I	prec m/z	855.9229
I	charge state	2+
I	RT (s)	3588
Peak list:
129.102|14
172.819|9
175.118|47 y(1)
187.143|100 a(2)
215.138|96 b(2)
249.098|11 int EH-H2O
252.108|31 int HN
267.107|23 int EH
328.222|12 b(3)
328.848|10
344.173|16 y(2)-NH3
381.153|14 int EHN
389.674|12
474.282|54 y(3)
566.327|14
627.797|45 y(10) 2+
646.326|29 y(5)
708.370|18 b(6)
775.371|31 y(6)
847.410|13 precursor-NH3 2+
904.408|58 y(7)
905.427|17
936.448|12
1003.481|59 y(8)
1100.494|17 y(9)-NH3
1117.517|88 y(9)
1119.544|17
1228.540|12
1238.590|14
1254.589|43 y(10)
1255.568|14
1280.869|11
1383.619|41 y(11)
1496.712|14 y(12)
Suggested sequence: TLLEHNVEEGDIWR
Chance of being right: 99%
Modified residues: none
Monoisotopic mass: 1709.8373 Da
Mass error: -3.5 ppm
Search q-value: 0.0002
Organism: Nitrospira moscoviensis

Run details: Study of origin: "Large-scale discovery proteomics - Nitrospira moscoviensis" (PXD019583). Origin (species): Nitrospira moscoviensis. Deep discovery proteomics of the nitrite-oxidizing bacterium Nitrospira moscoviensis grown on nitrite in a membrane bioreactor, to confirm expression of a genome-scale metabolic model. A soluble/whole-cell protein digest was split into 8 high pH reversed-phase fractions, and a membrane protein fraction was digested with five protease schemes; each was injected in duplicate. Recorded for this sample: run type: fraction series; strain: M-1; genome: NZ_CP011801.1; material: cells; medium: NOB mineral salts medium with nitrite; setting: membrane bioreactor, steady state; extract: soluble protein fraction, high pH reversed-phase fractionated; fraction: high pH fraction 3. Digested with trypsin. Measured on Q Exactive.